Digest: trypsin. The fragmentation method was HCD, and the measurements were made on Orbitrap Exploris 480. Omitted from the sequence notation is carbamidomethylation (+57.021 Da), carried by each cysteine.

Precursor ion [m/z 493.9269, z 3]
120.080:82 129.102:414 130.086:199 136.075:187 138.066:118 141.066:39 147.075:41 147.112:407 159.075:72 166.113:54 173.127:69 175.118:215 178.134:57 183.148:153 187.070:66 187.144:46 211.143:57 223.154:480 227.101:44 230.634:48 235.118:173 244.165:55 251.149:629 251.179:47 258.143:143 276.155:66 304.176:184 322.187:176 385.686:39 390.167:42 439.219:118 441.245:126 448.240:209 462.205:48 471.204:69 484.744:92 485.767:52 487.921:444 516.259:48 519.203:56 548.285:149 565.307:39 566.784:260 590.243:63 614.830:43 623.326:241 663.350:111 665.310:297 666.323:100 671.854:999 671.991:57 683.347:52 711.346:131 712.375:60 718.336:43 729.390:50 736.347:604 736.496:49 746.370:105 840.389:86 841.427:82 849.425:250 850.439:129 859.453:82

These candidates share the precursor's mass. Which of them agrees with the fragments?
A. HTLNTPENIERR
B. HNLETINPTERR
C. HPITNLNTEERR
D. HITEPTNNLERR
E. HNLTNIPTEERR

C = HPITNLNTEERR. Ion types: b and y; matched: 4 for A, 5 for B, 8 for C, 5 for D and 5 for E.

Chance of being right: 0.99
Annotation:
| m/z | ion |
|---|---|
| 175.118 | y1 |
| 166.113 | y2++ |
| 230.634 | y3++ |
| 516.259 | y8++ |
| 566.784 | y9++ |
| 623.326 | y10++ |
| 671.854 | y11++ |
| 448.240 | y11+++ |
| 235.118 | b2 |
| 487.921 | prec-H2O+++ |